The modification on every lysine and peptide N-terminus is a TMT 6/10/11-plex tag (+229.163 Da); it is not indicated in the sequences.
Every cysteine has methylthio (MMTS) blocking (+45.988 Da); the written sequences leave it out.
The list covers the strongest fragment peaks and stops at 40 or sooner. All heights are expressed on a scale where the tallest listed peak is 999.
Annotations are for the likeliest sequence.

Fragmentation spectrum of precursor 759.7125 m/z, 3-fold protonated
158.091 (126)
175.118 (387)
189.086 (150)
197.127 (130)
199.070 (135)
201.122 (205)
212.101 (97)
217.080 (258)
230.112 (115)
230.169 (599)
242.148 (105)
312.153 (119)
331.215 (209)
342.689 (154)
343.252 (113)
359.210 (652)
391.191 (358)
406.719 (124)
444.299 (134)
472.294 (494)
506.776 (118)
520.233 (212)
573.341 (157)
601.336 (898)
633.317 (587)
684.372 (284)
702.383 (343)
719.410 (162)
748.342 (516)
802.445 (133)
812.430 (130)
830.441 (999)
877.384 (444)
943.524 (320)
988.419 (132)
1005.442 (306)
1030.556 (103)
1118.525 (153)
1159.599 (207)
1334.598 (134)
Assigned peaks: y1 +R (175.118); y3 +SE (391.191); y4 +E (520.233); y5 +L (633.317); y6 +D (748.342); y7 +E (877.384); y8 +Q (1005.442); y9 +L (1118.525); y11 +SE (1334.598); b1 +E (359.210); b2 +L (472.294); b3 +E (601.336); b4 +T (702.383); b5 +Q (830.441); b6 +I (943.524); b7 +S (1030.556); b8 +E (1159.599); y1-17 (158.091); y8-17 (988.419); b4-18 (684.372); b5-18 (812.430); a1 (331.215); a2 (444.299); a3 (573.341); a5 (802.445); internal SE-28 (189.086); internal SE-18 (199.070); internal IS (201.122); internal TQ-18 (212.101); internal SE (217.080); internal TQ (230.112); internal QI (242.148); whole tag (230.169)
Candidates, best first:
* ELETQISELQEDLESER - high
Theoretical neutral mass: 2276.1223 Da
Precursor mass error: -2.9 ppm
Bonds covered: 15 of 16
Neutral mass: 2276.116 Da
Stretches of unproven order: S15-E16

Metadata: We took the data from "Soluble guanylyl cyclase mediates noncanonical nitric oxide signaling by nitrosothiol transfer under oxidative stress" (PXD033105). Organisms in this study: Mus musculus and Rattus norvegicus. Enzymatic digestion was performed using trypsin. Data were collected on Q Exactive HF.